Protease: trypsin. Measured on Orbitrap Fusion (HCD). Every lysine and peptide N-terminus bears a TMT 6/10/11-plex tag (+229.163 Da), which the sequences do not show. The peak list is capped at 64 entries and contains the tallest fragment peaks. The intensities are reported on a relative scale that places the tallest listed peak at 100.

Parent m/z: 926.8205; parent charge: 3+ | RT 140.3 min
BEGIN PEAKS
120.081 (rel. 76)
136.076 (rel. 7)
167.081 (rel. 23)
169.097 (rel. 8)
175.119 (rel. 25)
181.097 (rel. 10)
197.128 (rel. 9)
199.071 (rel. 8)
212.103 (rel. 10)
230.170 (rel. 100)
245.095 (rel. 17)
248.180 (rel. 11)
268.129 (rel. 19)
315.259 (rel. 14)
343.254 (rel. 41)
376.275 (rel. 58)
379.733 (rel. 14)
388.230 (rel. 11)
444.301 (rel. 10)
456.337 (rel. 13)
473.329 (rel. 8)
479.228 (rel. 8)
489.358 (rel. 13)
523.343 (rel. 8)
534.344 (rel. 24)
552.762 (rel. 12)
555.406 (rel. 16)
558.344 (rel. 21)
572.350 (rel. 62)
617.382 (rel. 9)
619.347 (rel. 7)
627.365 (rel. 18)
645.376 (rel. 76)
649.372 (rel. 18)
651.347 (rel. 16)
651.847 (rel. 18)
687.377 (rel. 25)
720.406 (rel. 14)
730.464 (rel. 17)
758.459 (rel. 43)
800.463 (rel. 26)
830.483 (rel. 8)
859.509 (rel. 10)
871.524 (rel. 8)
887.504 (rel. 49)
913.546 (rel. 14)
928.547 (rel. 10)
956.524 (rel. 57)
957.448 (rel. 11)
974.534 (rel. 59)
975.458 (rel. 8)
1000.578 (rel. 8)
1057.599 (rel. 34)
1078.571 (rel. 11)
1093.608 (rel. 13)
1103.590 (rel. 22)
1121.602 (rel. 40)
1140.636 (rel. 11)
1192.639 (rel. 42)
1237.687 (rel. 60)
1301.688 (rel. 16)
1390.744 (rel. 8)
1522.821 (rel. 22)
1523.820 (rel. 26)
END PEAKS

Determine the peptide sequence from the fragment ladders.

For precursor m/z 926.8205 and charge 3+: neutral mass 2777.440 Da.

We read the y series from the C-terminus, starting from water plus a proton (19.018):
y1 175.119: +156.101 = R
y3 388.230: +213.111 = tentatively G + R, or N + V, order unknown
y5 572.350: +184.120 = tentatively A + L/I, order unknown
y6 687.377: +115.027 = D
y7 800.463: +113.086 = L/I
y8 913.546: +113.083 = L/I
y9 1000.578: +87.032 = S
y10 1057.599: +57.021 = G
y12 1301.688: +244.089 = tentatively D + E, or M(+15.99) + P, order unknown
Going from the last y ion to the whole peptide (MH+): 1476.76 = a gap, left open

b series, read from the N-terminus, starting from a proton (1.007):
b1 343.254: +342.247 = L/I with the terminal +229.16
b2 444.301: +101.047 = T
b3 558.344: +114.043 = N
b4 645.376: +87.032 = S
b5 758.459: +113.083 = L/I
b6 887.504: +129.045 = E
b7 974.534: +87.030 = S
b8 1121.602: +147.068 = F
b9 1192.639: +71.037 = A

Across the two ladders, b 1192.639 to the complement of y 1301.688: 285.13 = tentatively E + R, order unknown

Partial sequence: LTNSLESFA(285.13 Da)(244.089 Da)GSLLD(184.120 Da)(213.111 Da)R. L is written for L/I.

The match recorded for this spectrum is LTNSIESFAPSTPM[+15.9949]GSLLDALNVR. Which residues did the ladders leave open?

PST accounts for the 285.13 gap (calc. 285.132).
PM[+15.9949] accounts for the 244.089 gap (calc. 244.088).
AL accounts for the 184.120 gap (calc. 184.121).
NV accounts for the 213.111 gap (calc. 213.111).
The peptide's calculated mass is 2777.447 Da.

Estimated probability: 99%
Fragment ions:
m/z 120.081: immonium F
m/z 169.097: AP internal
m/z 175.119: y1
m/z 230.170: tag ion
m/z 245.095: PM[+15.9949] internal
m/z 315.259: a1
m/z 343.254: b1
m/z 388.230: y3
m/z 444.301: b2
m/z 558.344: b3
m/z 572.350: y5
m/z 617.382: a4
m/z 619.347: y12-CH4SO^2
m/z 627.365: b4-H2O
m/z 645.376: b4
m/z 651.347: y12^2
m/z 651.847: y12^2+i
m/z 687.377: y6
m/z 730.464: a5
m/z 758.459: b5
m/z 800.463: y7
m/z 859.509: a6
m/z 887.504: b6
m/z 913.546: y8
m/z 956.524: b7-H2O
m/z 974.534: b7
m/z 1000.578: y9
m/z 1057.599: y10
m/z 1093.608: a8
m/z 1103.590: b8-H2O
m/z 1121.602: b8
m/z 1140.636: y11-CH4SO
m/z 1192.639: b9
m/z 1237.687: y12-CH4SO
m/z 1301.688: y12
m/z 1522.821: y15-CH4SO
m/z 1523.820: y15-CH4SO+i